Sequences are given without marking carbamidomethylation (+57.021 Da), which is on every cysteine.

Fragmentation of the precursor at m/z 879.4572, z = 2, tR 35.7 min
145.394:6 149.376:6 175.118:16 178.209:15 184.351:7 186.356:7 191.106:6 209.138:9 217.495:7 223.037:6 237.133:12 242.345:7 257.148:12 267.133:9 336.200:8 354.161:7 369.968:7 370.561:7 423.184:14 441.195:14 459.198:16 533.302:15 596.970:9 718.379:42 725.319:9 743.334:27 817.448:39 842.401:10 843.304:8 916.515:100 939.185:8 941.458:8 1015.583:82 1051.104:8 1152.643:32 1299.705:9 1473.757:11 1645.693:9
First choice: [Acetyl]-LESSFHVVVGQASSIR 0.90
Modifications: acetylation on the N-terminus
Formula: C77H124N22O25
Precursor mass error: -6.2 ppm
Intensity explained: 76%
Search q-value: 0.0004
Source protein: Cell division protein FtsA (ftsA, A5FIX0)
Protein positions: 153-168
Organism: Flavobacterium johnsoniae
Observed mass: 1756.900 Da
Interpreted peaks: y1 = 175.118 | int HV-28 = 209.138 | int HV = 237.133 | a2 = 257.148 | b2-18 = 267.133 | int HVV = 336.200 | b3-18 = 354.161 | b4-18 = 441.195 | int SSFH = 459.198 | y5 = 533.302 | y7 = 718.379 | b6-18 = 725.319 | b6 = 743.334 | y8 = 817.448 | b7 = 842.401 | y9 = 916.515 | b8 = 941.458 | y10 = 1015.583 | y11 = 1152.643 | y12 = 1299.705

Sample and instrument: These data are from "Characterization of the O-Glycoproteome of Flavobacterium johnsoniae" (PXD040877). Material from Flavobacterium johnsoniae UW101 was analysed. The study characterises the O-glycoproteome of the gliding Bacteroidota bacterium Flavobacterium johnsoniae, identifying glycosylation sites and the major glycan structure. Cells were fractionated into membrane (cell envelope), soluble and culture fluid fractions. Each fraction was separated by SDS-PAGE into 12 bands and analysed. Conditions of this sample: strain: UW101; material: soluble fraction; extract: SDS-PAGE gel bands, trypsin digest. Cleaved with trypsin. Instrument for these spectra: Orbitrap Fusion Lumos.